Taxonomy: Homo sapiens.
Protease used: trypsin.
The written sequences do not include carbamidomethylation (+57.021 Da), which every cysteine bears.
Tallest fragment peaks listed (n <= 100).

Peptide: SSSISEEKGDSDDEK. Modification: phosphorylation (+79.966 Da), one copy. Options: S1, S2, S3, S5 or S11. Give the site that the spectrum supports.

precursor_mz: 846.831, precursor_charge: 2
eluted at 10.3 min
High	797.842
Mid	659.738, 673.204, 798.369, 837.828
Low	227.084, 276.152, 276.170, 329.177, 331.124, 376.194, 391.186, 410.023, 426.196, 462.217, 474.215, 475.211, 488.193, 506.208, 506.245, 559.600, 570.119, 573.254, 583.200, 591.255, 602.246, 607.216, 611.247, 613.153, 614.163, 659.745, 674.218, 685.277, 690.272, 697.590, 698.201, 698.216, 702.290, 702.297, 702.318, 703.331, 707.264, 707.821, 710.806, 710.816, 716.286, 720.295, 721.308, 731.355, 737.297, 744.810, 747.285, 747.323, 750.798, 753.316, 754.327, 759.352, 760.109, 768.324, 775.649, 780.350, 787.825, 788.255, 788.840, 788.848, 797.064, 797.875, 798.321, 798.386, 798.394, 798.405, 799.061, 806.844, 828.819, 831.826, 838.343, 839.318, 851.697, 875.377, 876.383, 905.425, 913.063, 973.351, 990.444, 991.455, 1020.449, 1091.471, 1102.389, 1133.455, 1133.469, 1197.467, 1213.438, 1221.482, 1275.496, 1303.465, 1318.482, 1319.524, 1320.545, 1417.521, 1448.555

ion(s): y5 at 673.204, y8 at 973.351 and b10 at 1020.449 | fits: S11 | does not fit: S5. The fragment evidence, y11^2 at 659.738, y5 at 673.204 and b10 at 1020.449, agrees with S11 but not with S3. y11^2 at 659.738, y5 at 673.204 and b10 at 1020.449 will fit S11 but will not fit S2. The site turns out to be S11: SSSISEEKGDS(+79.97)DDEK.

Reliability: 99%
Matched peaks: y2 at 276.152, y3 at 391.186, b5 at 462.217, y4-18 at 488.193, y4 at 506.208, b6-18 at 573.254, b6 at 591.255, y10-18^2 at 607.216, y11^2 at 659.738, y5 at 673.204, b7-18 at 702.297, y12-18^2 at 707.264, y13-98^2 at 710.806, y12^2 at 716.286, b7 at 720.295, y7-98 at 747.285, y13-18^2 at 750.798, y14-98^2 at 754.327, precursor-98^2 at 797.842, precursor-18^2 at 837.828, y8-98 at 875.377, b9 at 905.425, y8 at 973.351, b10 at 1020.449, y9 at 1102.389, y10-98 at 1133.455, y10-18 at 1213.438, y11 at 1318.482, b13-98 at 1319.524, b13 at 1417.521, b14-98 at 1448.555